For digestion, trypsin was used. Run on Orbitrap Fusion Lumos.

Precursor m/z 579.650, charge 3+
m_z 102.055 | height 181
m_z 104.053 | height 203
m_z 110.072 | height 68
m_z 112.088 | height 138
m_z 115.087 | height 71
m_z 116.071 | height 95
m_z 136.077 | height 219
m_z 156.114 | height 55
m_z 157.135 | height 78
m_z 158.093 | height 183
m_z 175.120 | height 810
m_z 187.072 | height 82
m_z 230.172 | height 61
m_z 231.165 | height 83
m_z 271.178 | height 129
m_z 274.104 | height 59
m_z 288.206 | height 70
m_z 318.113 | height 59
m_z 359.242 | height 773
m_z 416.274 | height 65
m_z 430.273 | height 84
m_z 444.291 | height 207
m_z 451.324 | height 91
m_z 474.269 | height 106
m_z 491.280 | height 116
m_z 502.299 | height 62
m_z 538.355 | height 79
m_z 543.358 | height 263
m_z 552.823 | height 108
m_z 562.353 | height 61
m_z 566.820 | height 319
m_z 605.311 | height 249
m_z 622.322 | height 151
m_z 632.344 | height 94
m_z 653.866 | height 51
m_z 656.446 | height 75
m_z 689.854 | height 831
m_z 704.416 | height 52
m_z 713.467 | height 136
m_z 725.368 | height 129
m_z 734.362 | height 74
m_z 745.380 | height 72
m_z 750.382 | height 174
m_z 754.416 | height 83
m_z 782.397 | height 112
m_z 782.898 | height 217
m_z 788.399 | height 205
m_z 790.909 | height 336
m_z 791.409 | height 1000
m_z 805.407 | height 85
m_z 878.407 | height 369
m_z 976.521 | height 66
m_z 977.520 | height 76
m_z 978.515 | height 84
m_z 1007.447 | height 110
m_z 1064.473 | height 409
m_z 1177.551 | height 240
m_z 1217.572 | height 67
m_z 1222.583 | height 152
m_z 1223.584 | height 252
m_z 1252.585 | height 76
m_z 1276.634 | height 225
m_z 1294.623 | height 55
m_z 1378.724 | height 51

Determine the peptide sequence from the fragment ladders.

With m/z 579.650 and charge 3+, the precursor has a neutral mass of 1735.928 Da.

y ladder as read from the C-terminus, with water plus a proton (19.018) as the base:
y1 175.120: +156.102 = R
y2 288.206: +113.086 = L/I
y3 359.242: +71.036 = A
y4 474.269: +115.027 = D
y5 605.311: +131.042 = M
y6 734.362: +129.051 = E
y8 878.407: +144.045 = possibly G + S
y9 1007.447: +129.040 = E
y10 1064.473: +57.026 = G
y11 1177.551: +113.078 = L/I
y12 1276.634: +99.083 = V
What remains between the final y ion and the whole peptide (MH+)? 460.30 = R with the terminal +304.21

Combined: [TMTpro]-RVLGE[144.045 Da]EMDALR. These steps give only the mass of each gap. L stands for leucine or isoleucine, which have the same mass.

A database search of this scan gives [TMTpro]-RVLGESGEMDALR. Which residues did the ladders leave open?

144.045 = SG (calculated 144.053)
The whole peptide comes to 1735.921 Da, against 1735.928 measured.

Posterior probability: 0.99
Fragment assignments:
ion	m/z
Imm-E	102.055
Imm-M	104.053
Imm-R-NH3	112.088
y1-NH3	158.093
y1	175.120
int. GE	187.072
b1++	231.165
y2-NH3	271.178
int. GES	274.104
y2	288.206
int. GEM	318.113
y3	359.242
b5++	430.273
y4	474.269
b7++	502.299
b2-NH3	543.358
b8++	566.820
y5	605.311
b9++	632.344
b3-NH3	656.446
b10++	689.854
b4-NH3	713.467
b11++	725.368
y6	734.362
y8	878.407
y9	1007.447
y10	1064.473
y11	1177.551
y12	1276.634